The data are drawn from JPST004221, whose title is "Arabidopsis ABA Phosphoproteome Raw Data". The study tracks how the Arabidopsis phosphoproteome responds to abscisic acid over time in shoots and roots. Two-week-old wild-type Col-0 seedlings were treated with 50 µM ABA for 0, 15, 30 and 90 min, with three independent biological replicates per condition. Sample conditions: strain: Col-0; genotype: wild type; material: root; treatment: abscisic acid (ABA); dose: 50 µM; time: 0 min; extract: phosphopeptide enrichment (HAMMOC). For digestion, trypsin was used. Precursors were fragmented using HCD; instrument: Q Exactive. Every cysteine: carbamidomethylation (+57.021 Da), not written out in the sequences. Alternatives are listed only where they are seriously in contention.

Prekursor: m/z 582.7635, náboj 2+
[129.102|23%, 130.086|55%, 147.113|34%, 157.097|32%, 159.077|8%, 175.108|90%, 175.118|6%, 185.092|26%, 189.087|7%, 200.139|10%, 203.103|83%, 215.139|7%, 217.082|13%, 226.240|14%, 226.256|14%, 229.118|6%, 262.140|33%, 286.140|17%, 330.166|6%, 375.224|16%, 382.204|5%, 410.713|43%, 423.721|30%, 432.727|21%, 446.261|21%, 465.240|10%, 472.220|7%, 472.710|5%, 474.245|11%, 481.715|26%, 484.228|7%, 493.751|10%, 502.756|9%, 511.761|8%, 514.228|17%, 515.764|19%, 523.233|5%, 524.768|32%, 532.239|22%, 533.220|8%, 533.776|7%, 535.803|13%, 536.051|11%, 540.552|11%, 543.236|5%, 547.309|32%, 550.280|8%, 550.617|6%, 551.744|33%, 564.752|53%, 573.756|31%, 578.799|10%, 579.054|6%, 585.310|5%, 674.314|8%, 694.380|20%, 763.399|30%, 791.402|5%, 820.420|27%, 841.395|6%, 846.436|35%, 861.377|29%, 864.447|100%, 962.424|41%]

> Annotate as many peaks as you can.
y1: 147.113
y2: 262.140
y3: 375.224
y4: 446.261
y5: 547.309
y6: 694.380
y7: 861.377
y8: 962.424
y8++: 481.715
y9++: 532.239
b2: 203.103
y1-H2O: 129.102
y1-NH3: 130.086
y7-H3PO4: 763.399
y7-H3PO4++: 382.204
y8-H3PO4: 864.447
y8-H3PO4++: 432.727
y8-H2O++: 472.710
y9-H2O++: 523.233
b2-H2O: 185.092
b3-H2O: 286.140
a2: 175.108
precursor-H3PO4++: 533.776
precursor-H2O++: 573.756
int. LD: 229.118

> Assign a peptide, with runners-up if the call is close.
TTTS(+79.97)FTALDK
Conf.: 99%

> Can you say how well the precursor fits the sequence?
Taking 582.7628 as the calculated m/z, the error equals +1.1 ppm.

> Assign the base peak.
m/z 864.447 is identified as y8-H3PO4, representing the last 8 residues (TSFTALDK), charge 1+ after loss of phosphoric acid.

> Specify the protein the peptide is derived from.
Sodium/hydrogen exchanger 5 (NHX5, Q8S396), residues 493 to 502 (not unique: other genes encoding it, 2).

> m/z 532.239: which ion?
The ion observed at m/z 532.239 is y9++. It represents the last 9 residues (TTSFTALDK), charge 2+.